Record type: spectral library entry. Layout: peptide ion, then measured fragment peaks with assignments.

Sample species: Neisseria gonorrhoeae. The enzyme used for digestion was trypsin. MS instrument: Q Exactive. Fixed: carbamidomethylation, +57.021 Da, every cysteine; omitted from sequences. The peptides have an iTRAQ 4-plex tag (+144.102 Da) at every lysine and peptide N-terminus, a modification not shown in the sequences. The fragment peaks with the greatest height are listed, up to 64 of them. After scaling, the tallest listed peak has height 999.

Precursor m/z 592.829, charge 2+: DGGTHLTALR
BEGIN PEAKS
(110.072, 133) [immonium H]
(145.109, 65) [intact tag]
(158.092, 32) [y1-NH3]
(163.119, 136)
(175.119, 207) [y1]
(188.151, 87)
(229.208, 221)
(239.094, 28)
(251.149, 31)
(260.136, 100) [b1]
(271.176, 39) [y2-NH3]
(285.010, 94)
(291.214, 26)
(292.649, 33)
(299.062, 41)
(303.020, 27)
(353.157, 28) [int GGTH]
(354.214, 30)
(355.070, 63)
(359.239, 38) [y3]
(371.239, 100)
(374.179, 57) [b3]
(404.709, 65) [b7-H2O++]
(431.200, 31)
(447.233, 37) [a4]
(449.231, 34) [b8++]
(457.213, 54) [b4-H2O]
(460.289, 111) [y4]
(460.812, 293)
(462.248, 28)
(466.242, 18)
(468.184, 51)
(475.226, 68) [b4]
(478.834, 34)
(480.256, 28)
(482.797, 18)
(500.802, 42)
(508.301, 49)
(528.797, 37)
(566.282, 44)
(573.371, 160) [y5]
(581.267, 56)
(583.830, 70)
(584.296, 85)
(612.285, 225) [b5]
(620.316, 24)
(639.340, 41)
(664.296, 18)
(710.441, 97)
(711.434, 35)
(725.370, 36) [b6]
(742.584, 57)
(742.728, 50)
(743.887, 19)
(807.427, 71)
(808.409, 47) [b7-H2O]
(811.476, 57) [y7]
(826.416, 50) [b7]
(868.503, 21) [y8]
(925.521, 421) [y9]
(1019.549, 29)
(1022.541, 76)
(1040.549, 700)
(1184.648, 999) [precursor]
END PEAKS
Confidence in the match: firm, 99%

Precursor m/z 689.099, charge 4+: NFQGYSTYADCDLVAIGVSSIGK
BEGIN PEAKS
(110.071, 176)
(120.081, 266) [immonium F]
(136.076, 738) [immonium Y]
(145.109, 396) [intact tag]
(163.121, 95)
(175.119, 263)
(187.108, 83)
(227.214, 738)
(228.184, 104)
(231.215, 755)
(233.222, 801)
(244.178, 77)
(259.155, 79) [b1]
(272.172, 87)
(276.065, 133)
(291.216, 999) [y1]
(317.176, 82)
(348.238, 759) [y2]
(362.252, 215)
(391.092, 171) [int DCD]
(404.299, 152)
(406.234, 115)
(416.246, 110)
(416.747, 118)
(461.323, 332) [y3]
(481.770, 113)
(530.308, 277)
(534.283, 219) [b3]
(543.329, 201)
(548.357, 178) [y4]
(553.308, 190)
(589.330, 114)
(591.300, 430) [b4]
(629.337, 115)
(635.386, 379) [y5]
(662.330, 88)
(702.412, 89)
(726.361, 146)
(734.891, 102)
(738.097, 84)
(754.363, 415) [b5]
(791.484, 269) [y7]
(823.385, 145) [b6-H2O]
(825.449, 176)
(826.438, 114)
(841.396, 132) [b6]
(869.454, 101)
(906.433, 134)
(910.489, 95)
(924.431, 228) [b7-H2O]
(925.450, 113)
(961.497, 131)
(962.524, 89)
(963.480, 200)
(1061.607, 86)
(1076.561, 198)
(1077.554, 221)
(1121.600, 122)
(1191.620, 286)
(1235.690, 96)
(1261.680, 202)
(1305.719, 196)
(1375.827, 139)
(1784.926, 82)
END PEAKS
Confidence in the match: firm, 99%

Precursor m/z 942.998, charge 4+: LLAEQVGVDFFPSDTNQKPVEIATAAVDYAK
BEGIN PEAKS
(120.081, 130) [immonium F]
(136.076, 77) [immonium Y]
(145.109, 59) [intact tag]
(175.119, 29)
(216.098, 35)
(227.214, 82)
(231.215, 83)
(233.222, 102)
(242.150, 22) [int AAV]
(243.133, 24)
(258.194, 39) [b1]
(291.215, 129) [y1]
(362.252, 67) [y2]
(371.277, 43) [b2]
(442.315, 54) [b3]
(500.321, 151)
(525.315, 113) [y3]
(556.294, 24)
(571.358, 84) [b4]
(588.379, 23)
(613.405, 196)
(640.343, 86) [y4]
(641.333, 25)
(651.382, 57)
(699.416, 147) [b5]
(700.366, 57)
(726.490, 94)
(739.410, 94) [y5]
(743.177, 25)
(760.379, 25)
(783.510, 38)
(786.451, 39)
(798.485, 147) [b6]
(810.451, 82) [y6]
(831.408, 24)
(855.506, 137) [b7]
(863.484, 23)
(881.490, 32) [y7]
(912.558, 27)
(915.464, 133)
(917.484, 32)
(954.575, 73) [b8]
(960.460, 26)
(982.531, 46) [y8]
(988.517, 23)
(1053.578, 35) [y9]
(1069.600, 201) [b9]
(1083.616, 62)
(1203.633, 42) [y20++]
(1216.672, 75) [b10]
(1240.626, 98)
(1246.682, 111)
(1299.749, 28)
(1334.589, 24)
(1353.710, 42)
(1363.745, 37) [b11]
(1491.814, 43) [y13]
(1507.791, 31)
(1607.843, 29)
(2406.278, 115) [y20]
(2716.363, 115)
(2760.375, 999)
(2810.363, 25)
(2824.372, 566)
END PEAKS
Confidence in the match: good, 90%

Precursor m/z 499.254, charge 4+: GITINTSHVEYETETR
BEGIN PEAKS
(110.072, 872) [immonium H]
(136.076, 433) [immonium Y]
(145.109, 412) [intact tag]
(158.092, 167) [y1-NH3]
(174.136, 175) [a1]
(175.119, 324) [y1]
(202.131, 611) [b1]
(218.162, 114)
(225.098, 153) [int SH]
(229.208, 641)
(231.215, 714)
(233.222, 915)
(259.139, 161) [y2-NH3]
(276.167, 728) [y2]
(287.220, 344) [a2]
(291.215, 460)
(305.176, 116)
(308.173, 165)
(315.215, 455) [b2]
(333.171, 432)
(348.236, 707)
(372.236, 265)
(388.268, 126) [a3]
(398.253, 731) [b3-H2O]
(404.246, 264)
(405.208, 192) [y3]
(416.263, 552) [b3]
(432.240, 999)
(435.270, 242)
(447.305, 120)
(473.262, 116)
(473.323, 139)
(492.290, 542)
(506.258, 645) [y4]
(511.337, 125) [b4-H2O]
(517.327, 121)
(529.349, 167) [b4]
(544.358, 613)
(545.321, 696)
(575.331, 117)
(593.338, 412)
(598.824, 175) [b10++]
(603.321, 159)
(617.289, 213) [y5-H2O]
(635.301, 145) [y5]
(643.390, 259) [b5]
(691.420, 286)
(750.442, 218)
(795.450, 126)
(796.438, 116)
(798.356, 165) [y6]
(813.458, 295) [b7-H2O]
(831.471, 245) [b7]
(854.492, 188)
(909.397, 233) [y7-H2O]
(927.405, 388) [y7]
(940.532, 170) [a8]
(950.519, 271) [b8-H2O]
(968.530, 263) [b8]
(996.595, 168)
(998.590, 379)
(1008.462, 155) [y8-H2O]
(1026.474, 337) [y8]
(1067.601, 128) [b9]
END PEAKS
Confidence in the match: firm, 99%